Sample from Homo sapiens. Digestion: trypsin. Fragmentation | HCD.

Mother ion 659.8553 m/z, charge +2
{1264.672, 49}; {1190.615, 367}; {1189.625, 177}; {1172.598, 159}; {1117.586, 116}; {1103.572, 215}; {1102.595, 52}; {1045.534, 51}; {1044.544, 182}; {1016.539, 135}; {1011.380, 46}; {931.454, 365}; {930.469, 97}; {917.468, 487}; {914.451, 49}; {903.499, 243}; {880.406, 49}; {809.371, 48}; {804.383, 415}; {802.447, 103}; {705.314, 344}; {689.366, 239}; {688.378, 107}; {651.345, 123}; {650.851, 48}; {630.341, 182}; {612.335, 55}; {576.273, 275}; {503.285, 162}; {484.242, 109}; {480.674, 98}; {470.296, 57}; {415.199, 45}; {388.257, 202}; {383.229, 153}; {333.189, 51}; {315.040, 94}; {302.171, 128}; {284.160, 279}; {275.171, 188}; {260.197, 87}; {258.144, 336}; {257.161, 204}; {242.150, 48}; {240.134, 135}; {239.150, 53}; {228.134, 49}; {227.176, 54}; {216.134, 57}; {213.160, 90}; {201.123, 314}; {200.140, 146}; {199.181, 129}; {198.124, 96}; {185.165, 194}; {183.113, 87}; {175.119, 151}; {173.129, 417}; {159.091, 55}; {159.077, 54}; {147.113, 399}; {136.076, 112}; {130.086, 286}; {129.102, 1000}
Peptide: KSAETLWN[Deamidated]IQK
Certainty: 99%
Mods: deamidation on N8
Monoisotopic mass: 1317.6929 Da
Source protein: L-lactate dehydrogenase C chain (LDHC, P07864)
Measured neutral mass: 1317.696 Da
Marked peaks: 147.113 = y1, 275.171 = y2, 388.257 = y3, 503.285 = y4, 689.366 = y5, 802.447 = y6, 903.499 = y7, 1103.572 = y9, 1190.615 = y10, 216.134 = b2, 630.341 = b6, 931.454 = b8, 1044.544 = b9, 1172.598 = b10, 129.102 = y1-H2O, 130.086 = y1-NH3, 257.161 = y2-H2O, 258.144 = y2-NH3, 198.124 = b2-H2O, 612.335 = b6-H2O, 1016.539 = a9, 650.851 = precursor-H2O²⁺, 651.345 = precursor-NH3²⁺, 415.199 = internal LWN[Deamidated], 159.091 = imm W